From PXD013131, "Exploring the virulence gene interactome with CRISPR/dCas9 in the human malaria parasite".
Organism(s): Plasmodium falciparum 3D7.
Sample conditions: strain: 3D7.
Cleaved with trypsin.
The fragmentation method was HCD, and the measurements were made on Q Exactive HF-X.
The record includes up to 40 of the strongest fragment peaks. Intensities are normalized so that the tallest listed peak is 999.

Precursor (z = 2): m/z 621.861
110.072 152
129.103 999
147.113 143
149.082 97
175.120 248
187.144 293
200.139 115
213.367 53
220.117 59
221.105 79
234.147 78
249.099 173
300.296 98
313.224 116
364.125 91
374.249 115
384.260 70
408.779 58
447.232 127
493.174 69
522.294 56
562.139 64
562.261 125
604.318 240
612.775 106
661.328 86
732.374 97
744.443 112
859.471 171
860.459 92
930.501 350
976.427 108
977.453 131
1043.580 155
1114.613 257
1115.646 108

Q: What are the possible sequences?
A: KAIADQLEAKR
Confidence: near certain, 99%

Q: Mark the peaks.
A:
m/z 175.12: y1
m/z 200.14: b2
m/z 313.22: b3
m/z 374.25: y3
m/z 384.26: b4
m/z 522.29: y9++
m/z 744.44: y6
m/z 859.47: y7
m/z 930.50: y8
m/z 1043.58: y9
m/z 1114.61: y10

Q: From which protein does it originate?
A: 60S ribosomal protein L19 (PF3D7_0614500, C6KSY6), residues 152 to 162.

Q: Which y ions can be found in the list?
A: y1, y3, y6, y7, y8, y9 and y10.

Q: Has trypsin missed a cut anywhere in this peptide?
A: The count is 2, after K1 and K10.

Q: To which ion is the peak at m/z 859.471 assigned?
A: m/z 859.471 is due to y7, that is, the last 7 residues (DQLEAKR), charge 1+.